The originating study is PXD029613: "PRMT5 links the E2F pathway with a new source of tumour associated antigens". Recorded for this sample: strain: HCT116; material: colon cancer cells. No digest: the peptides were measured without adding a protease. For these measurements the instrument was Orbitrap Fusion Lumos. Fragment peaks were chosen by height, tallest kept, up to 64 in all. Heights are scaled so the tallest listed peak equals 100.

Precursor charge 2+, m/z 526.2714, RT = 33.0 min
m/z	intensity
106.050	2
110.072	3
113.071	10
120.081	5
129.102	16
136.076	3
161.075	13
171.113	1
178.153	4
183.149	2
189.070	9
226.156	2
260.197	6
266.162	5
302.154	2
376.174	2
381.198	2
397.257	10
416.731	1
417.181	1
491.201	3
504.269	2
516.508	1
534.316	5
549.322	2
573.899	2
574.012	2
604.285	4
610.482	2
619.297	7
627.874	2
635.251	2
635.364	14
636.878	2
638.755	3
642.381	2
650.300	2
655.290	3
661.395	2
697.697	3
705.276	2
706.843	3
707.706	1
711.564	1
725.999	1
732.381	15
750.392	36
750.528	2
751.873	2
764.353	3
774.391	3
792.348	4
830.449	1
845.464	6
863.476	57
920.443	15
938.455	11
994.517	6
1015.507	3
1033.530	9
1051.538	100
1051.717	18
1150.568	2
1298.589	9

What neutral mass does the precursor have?
The value is 1050.528 Da, the product of (m/z − 1.00728) and 2.

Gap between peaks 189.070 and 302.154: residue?
Observed 113.084, residue mass 113.084, matched to leucine or isoleucine (L/I).

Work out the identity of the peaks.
[(260.197, "y2"), (397.257, "y3"), (534.316, "y4"), (635.364, "y5"), (750.392, "y6"), (863.476, "y7"), (994.517, "y8"), (189.070, "b2"), (302.154, "b3"), (417.181, "b4"), (655.290, "b6"), (792.348, "b7"), (920.443, "b8"), (732.381, "y6-H2O"), (845.464, "y7-H2O"), (161.075, "a2"), (764.353, "a7"), (1051.538, "p"), (266.162, "int. HK"), (376.174, "int. THH"), (491.201, "int. DTHH"), (504.269, "int. THHK"), (110.072, "imm(H)")]

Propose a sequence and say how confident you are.
GMLDTHHKL, probability 0.99

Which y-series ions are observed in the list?
y2, y3, y4, y5, y6, y7 and y8.

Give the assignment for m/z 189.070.
The annotation at m/z 189.070 is b2, which stands for the first 2 residues (GM), charge 1+.

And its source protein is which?
Eukaryotic translation initiation factor 5 (EIF5, P55010), residues 129 to 137.

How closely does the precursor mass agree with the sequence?
Theoretical m/z = 526.2713, thus error = +0.2 ppm.